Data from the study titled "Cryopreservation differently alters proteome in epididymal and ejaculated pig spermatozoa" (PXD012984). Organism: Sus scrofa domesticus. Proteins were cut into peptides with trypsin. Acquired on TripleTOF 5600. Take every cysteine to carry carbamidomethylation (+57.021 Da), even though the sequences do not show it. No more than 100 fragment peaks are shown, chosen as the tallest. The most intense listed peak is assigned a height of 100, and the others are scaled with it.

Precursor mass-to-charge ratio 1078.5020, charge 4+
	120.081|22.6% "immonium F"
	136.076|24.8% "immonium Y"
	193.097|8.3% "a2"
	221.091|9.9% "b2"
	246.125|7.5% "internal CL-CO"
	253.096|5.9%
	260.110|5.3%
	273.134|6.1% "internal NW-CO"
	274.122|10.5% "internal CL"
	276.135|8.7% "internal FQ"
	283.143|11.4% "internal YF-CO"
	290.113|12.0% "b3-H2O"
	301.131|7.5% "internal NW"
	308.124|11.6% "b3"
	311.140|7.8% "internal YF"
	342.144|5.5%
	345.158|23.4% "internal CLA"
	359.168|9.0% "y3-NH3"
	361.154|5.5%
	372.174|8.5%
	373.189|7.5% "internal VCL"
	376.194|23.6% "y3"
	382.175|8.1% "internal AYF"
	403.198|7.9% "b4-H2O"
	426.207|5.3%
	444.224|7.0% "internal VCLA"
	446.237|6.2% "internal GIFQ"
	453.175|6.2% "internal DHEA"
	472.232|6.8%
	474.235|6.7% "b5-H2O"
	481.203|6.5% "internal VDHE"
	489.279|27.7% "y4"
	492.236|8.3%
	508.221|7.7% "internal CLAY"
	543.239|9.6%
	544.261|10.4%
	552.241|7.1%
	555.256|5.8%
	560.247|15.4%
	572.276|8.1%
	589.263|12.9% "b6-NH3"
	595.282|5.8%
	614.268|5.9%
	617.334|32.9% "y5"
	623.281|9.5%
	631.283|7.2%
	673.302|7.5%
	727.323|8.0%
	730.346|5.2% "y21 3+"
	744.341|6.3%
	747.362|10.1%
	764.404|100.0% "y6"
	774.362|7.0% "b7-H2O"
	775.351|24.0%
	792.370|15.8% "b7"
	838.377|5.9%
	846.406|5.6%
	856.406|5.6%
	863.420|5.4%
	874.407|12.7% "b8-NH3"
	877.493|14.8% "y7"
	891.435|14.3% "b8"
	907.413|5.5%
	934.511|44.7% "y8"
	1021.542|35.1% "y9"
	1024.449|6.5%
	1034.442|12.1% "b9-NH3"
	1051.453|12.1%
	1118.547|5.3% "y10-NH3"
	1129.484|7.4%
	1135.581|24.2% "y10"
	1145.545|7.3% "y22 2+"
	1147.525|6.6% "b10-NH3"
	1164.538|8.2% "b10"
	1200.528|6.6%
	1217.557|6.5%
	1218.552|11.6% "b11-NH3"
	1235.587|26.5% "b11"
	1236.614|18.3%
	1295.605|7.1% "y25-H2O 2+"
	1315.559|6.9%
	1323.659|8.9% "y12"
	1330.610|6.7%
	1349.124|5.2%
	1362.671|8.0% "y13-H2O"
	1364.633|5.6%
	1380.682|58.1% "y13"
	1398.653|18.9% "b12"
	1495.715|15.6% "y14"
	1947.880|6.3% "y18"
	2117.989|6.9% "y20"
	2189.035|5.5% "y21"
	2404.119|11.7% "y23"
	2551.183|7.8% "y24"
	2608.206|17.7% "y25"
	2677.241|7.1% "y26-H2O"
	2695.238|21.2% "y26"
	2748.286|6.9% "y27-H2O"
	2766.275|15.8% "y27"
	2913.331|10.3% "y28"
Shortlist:
1. GYSLANWVCLAYFASGFNTAAVDHEADGSTNSGIFQINSR - very strong, 99%
Modified residues: only the fixed ones; Chemical formula: C190H276N52O62S; Calculated mass: 4309.9763 Da; Mass error: +0.6 ppm; Bond coverage: 27 of 39; Precursor neutral mass: 4309.979 Da; Order not fixed by the main ion series: G1-Y2, L4-W7, C9-L10, A21-V22, D23-A26, S29-T30, N38-R40